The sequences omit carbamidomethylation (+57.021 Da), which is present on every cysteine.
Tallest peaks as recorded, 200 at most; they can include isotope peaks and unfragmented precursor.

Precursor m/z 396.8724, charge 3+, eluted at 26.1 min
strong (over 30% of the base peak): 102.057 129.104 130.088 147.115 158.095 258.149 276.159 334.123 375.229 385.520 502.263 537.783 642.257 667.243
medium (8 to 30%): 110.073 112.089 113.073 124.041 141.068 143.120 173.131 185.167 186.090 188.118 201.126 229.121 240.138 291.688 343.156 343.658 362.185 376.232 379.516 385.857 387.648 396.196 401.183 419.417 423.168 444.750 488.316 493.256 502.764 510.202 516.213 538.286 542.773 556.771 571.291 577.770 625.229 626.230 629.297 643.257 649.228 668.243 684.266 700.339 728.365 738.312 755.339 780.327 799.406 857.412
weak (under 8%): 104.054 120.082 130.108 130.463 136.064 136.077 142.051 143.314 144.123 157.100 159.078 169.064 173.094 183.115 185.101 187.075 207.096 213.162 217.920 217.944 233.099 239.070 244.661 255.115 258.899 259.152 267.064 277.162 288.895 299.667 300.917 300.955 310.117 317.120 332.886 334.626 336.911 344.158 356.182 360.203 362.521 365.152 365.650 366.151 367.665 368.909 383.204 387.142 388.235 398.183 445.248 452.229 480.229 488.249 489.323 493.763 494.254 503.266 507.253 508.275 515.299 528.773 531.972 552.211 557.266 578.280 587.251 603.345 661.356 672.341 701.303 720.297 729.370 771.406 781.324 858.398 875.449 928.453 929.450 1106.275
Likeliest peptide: NADREDLVEK [high, 99%]
Modifications: none
Formula: C48H81N15O20
Precursor mass error: +14.4 ppm
Explained intensity: 49%
Backbone bonds with an ion: 8 of 9
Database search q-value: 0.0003
Measured neutral mass: 1187.595 Da
Order not fixed by the main ion series: R4-E5
Interpreted peaks:
E immonium	102.06
R-17 immonium	112.09
y1-18	129.10
y1-17	130.09
y1-18 iso1	130.11
y1	147.12
a2	158.10
internal AD-28	159.08
b2-17	169.06
internal LV-28	185.17
b2	186.09
internal AD	187.08
y3^2	188.12
internal DL-28	201.13
internal LV	213.16
internal DL	229.12
y4^2	244.66
y2-18	258.15
y2-18 iso1	259.15
y2	276.16
y2 iso1	277.16
y3	375.23
y3 iso1	376.23
internal DRE	401.18
y7^2	444.75
y7^2 iso1	445.25
y4	488.32
y4 iso1	489.32
y8-18^2	493.26
y8-18^2 iso1	493.76
y8^2	502.26
y8^2 iso1	502.76
y8^2 iso2	503.27
internal DRED	516.21
y9-18^2	528.77
y9^2	537.78
y9^2 iso1	538.29
y5	603.35
b6-17	684.27

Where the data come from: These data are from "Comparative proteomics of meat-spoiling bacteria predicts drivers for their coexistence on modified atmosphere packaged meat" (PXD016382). The digestion used trypsin. Spectra were acquired by HCD fragmentation; the instrument was Q Exactive HF-X.